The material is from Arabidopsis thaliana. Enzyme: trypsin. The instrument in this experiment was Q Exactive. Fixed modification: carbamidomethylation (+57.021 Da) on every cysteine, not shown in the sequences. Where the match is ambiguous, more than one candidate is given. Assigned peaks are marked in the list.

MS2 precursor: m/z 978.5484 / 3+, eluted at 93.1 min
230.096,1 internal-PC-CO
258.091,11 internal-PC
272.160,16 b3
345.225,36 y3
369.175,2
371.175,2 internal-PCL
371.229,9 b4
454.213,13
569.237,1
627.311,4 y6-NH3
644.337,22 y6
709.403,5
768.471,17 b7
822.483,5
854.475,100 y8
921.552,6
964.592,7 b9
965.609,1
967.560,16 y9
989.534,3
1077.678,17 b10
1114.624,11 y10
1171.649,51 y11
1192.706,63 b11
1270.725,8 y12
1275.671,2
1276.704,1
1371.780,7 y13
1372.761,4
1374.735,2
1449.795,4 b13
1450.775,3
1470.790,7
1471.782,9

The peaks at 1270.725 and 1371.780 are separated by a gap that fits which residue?
Spacing 101.055 -> threonine (T), residue mass 101.048.

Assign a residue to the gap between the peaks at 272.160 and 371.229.
Taking the difference yields 99.069, in agreement with valine (V), residue mass 99.068.

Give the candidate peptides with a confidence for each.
{"SAIVLQRPVLDPCLTVGFLPLPSDGLR": "99%"}

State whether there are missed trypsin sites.
No missed cleavages.

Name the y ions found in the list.
y3, y6, y8, y9, y10, y11, y12 and y13.

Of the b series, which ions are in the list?
b3, b4, b7, b9, b10, b11 and b13.